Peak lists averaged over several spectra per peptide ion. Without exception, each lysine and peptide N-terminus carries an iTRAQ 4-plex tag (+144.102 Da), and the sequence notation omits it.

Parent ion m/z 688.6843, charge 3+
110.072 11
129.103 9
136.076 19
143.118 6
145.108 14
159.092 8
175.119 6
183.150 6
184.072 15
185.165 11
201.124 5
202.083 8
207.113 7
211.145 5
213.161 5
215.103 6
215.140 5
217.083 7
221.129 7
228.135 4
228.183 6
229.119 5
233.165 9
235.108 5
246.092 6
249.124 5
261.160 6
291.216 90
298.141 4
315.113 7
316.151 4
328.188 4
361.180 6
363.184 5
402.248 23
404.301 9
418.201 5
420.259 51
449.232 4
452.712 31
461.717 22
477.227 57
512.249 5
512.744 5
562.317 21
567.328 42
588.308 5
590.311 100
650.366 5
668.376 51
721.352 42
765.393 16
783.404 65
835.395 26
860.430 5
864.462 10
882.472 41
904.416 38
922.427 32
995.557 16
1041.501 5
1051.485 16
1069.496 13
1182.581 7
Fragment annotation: 291.216 [y1], 420.259 [y2], 567.328 [y3], 668.376 [y4], 783.404 [y5], 882.472 [y6], 995.557 [y7], 363.184 [b2], 477.227 [b3], 590.311 [b4], 721.352 [b5], 835.395 [b6], 922.427 [b7], 1069.496 [b8], 1182.581 [b9], 402.248 [y2-H2O], 650.366 [y4-H2O], 765.393 [y5-H2O], 864.462 [y6-H2O], 904.416 [b7-H2O], 1051.485 [b8-H2O], 449.232 [a3], 562.317 [a4], 1041.501 [a8], 184.072 [int(NS-H2O)], 185.165 [int(LV-CO)], 202.083 [int(NS)], 207.113 [int(SF-CO)], 213.161 [int(LV)], 215.103 [int(VD)], 217.083 [int(DT)], 221.129 [int(TF-CO)], 228.135 [int(NI)], 233.165 [int(FL-CO)], 235.108 [int(SF)], 246.092 [int(MN)], 249.124 [int(TF)], 261.160 [int(FL)], 298.141 [int(VDT-H2O)], 316.151 [int(VDT)], 328.188 [int(LVD)], 145.108 [tag ion]
Proposed sequence: SMNIMNSFLVDTFEK
Confidence: confident
Modifications: only the fixed ones
Chemical formula: C86[13C]6H146N20[15N]2O27S2
Calculated mass: 2063.0311 Da
Matched intensity: 83%
Order not shown by the fragments: S1-M2

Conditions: Origin (species): Plasmodium falciparum. Spectra were acquired by HCD fragmentation.